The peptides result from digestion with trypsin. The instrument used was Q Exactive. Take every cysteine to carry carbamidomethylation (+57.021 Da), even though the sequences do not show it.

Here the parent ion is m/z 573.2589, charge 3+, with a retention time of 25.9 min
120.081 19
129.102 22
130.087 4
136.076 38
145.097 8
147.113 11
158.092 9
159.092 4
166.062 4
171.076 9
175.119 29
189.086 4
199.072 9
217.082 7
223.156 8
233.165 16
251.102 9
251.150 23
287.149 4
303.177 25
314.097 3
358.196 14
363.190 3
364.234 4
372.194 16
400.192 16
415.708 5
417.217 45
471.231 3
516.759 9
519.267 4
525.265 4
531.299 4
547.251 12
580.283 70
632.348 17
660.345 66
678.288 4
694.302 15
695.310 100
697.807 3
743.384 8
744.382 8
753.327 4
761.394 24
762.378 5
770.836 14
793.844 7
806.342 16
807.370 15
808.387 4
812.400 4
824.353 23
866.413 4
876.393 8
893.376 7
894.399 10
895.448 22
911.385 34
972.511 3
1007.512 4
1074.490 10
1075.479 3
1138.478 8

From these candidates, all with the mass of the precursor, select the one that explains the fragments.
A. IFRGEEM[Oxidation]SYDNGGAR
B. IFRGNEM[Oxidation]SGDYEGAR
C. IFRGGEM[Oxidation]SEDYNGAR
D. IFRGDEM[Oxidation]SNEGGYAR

C: IFRGGEM[Oxidation]SEDYNGAR. Matched b and y ions stand at 2 for A, 2 for B, 10 for C and 1 for D.

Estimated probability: 99%
Marked peaks: {"y6": 695.310, "y5": 580.283, "b6": 660.345, "y4": 417.217, "imm Y": 136.076, "y8": 911.385, "y1": 175.119, "y3": 303.177, "y7": 824.353, "imm F": 120.081, "a6": 632.348, "y4-NH3": 400.192, "a2": 233.165, "y7-H2O": 806.342, "b10-CH4SO": 1074.490, "internal SE-H2O": 199.072, "y1-NH3": 158.092, "b8-H2O": 876.393, "b7-CH4SO": 743.384, "b10": 1138.478, "internal SE": 217.082, "y8-H2O": 893.376, "y14-H2O++": 793.844, "y6-NH3": 678.288, "b5": 531.299, "internal SE-CO": 189.086}